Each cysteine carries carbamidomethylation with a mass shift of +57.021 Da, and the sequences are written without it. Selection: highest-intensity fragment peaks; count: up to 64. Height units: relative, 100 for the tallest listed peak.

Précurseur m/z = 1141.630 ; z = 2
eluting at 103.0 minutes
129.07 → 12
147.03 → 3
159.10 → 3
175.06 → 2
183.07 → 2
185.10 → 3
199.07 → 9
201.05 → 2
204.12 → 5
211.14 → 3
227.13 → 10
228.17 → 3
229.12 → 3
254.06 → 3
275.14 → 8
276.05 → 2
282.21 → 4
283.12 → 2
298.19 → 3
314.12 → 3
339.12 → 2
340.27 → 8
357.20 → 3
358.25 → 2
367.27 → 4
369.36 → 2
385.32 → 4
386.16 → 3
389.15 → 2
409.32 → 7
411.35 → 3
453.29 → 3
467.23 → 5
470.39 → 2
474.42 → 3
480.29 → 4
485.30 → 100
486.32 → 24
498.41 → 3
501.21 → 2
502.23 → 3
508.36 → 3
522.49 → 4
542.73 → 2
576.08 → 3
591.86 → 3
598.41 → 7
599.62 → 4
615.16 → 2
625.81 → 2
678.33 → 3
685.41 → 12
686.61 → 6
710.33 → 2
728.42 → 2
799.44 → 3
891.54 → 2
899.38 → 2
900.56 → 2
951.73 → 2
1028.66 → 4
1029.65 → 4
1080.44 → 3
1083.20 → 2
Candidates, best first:
1) LILASLDDDQAVETISIPLAGK, probability 99%
Mods: none
Chemical formula: C101H172N24O35
Matched intensity: 59%
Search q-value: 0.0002
From protein: Ribosomal silencing factor RsfS (rsfS, A0ABU5LLX4)
Location: 22-43
Observed mass: 2281.245 Da
Stretches of unproven order: L6-I15, P18-L19
Peak labels:
y1-18	129.07
y1	147.03
a2	199.07
y2	204.12
b2	227.13
y3	275.14
b3	340.27
b4	411.35
a5	470.39
b5-18	480.29
y5	485.30
y5+i	486.32
b5	498.41
y6	598.41
y7	685.41

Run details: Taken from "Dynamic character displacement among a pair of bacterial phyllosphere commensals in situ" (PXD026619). Organisms in this study: Rhizobium sp. Leaf68 and Sphingomonas sp. Leaf257. Peptides were generated by digestion with trypsin. Mass spectrometer Orbitrap Fusion, fragmentation HCD. Fragment m/z values are accurate only to about 0.5.